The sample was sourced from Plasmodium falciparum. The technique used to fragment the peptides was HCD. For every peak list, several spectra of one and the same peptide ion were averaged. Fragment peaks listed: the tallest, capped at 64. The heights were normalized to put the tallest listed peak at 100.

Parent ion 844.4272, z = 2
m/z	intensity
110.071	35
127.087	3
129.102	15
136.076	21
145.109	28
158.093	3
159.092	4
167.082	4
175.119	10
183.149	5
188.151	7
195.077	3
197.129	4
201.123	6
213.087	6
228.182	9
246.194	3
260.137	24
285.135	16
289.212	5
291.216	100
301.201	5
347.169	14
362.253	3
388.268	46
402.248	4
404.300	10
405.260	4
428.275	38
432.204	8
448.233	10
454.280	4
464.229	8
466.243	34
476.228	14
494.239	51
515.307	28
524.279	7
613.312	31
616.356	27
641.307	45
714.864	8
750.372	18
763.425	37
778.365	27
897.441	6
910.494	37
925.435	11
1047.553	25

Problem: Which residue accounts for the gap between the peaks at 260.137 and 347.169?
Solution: The residue matching the gap of 87.032 is serine (S), residue mass 87.032.

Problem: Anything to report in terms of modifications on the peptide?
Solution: Yes (an iTRAQ 4-plex tag on the N-terminus and an iTRAQ 4-plex tag on K11).

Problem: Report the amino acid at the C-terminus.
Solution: That is lysine (K).

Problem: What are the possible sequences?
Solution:
* [iTRAQ4plex]-DSFFHFFTSHK[iTRAQ4plex] (confidence 99%)

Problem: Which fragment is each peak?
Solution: 110.071 = H immonium, 145.109 = cleaved tag, 260.137 = b1, 285.135 = internal-FH, 291.216 = y1, 347.169 = b2, 428.275 = y2, 432.204 = internal-FFH, 466.243 = a3, 476.228 = b3-H2O, 494.239 = b3, 515.307 = y3, 524.279 = y7++, 613.312 = a4, 616.356 = y4, 641.307 = b4, 714.864 = y10++, 750.372 = a5, 763.425 = y5, 778.365 = b5, 897.441 = a6, 910.494 = y6, 925.435 = b6, 1047.553 = y7

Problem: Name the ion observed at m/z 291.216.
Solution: The m/z 291.216 peak is y1, meaning the last residue (K), charge 1+.

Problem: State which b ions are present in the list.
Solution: b1, b2, b3, b4, b5 and b6.

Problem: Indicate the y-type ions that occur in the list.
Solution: y1, y2, y3, y4, y5, y6, y7 and y10.